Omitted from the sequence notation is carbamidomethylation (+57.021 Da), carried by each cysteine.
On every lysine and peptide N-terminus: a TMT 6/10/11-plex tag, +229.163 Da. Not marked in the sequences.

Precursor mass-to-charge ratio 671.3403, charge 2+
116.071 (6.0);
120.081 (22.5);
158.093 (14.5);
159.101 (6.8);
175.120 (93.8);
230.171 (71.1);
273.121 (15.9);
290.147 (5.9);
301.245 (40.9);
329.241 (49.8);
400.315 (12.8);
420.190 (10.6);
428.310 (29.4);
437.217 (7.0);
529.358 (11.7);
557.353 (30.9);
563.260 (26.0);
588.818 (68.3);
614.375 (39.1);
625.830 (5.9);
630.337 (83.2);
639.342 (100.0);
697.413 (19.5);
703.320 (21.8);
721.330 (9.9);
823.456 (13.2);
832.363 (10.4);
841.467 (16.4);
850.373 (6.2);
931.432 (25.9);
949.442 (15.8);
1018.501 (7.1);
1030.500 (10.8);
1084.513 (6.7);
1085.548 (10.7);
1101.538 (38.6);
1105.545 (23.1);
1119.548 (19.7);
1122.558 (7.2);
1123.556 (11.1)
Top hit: VVEGM(diox)QFDR
Est. probability: 0.90
Mods: dioxidation on M5
Molecular formula: C54[13C]4H93N14[15N]O19S
Calculated monoisotopic mass: 1340.6597 Da
Intensity explained: 44%
Backbone bonds with an ion: 7 of 8
Protein: Chaperonin GroEL (groEL, B8FNT7)
Species: Desulfitobacterium hafniense
Neutral mass: 1340.666 Da
Marked peaks: immonium F (120.081), y1-NH3 (158.093), y1 (175.120), intact tag (230.171), y2-NH3 (273.121), y2 (290.147), a1 (301.245), b1 (329.241), a2 (400.315), y3-NH3 (420.190), b2 (428.310), y3 (437.217), a3 (529.358), b3 (557.353), b4 (614.375)

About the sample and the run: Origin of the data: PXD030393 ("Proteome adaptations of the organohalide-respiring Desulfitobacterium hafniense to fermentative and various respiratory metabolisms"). Species sampled: Desulfitobacterium hafniense DCB-2. Recorded for this sample: strain: DCB-2; material: cells; extract: OFF-Gel peptide fraction; fraction: 01. Proteolytic enzyme: trypsin. Instrument: Orbitrap Fusion Lumos; fragmentation: HCD.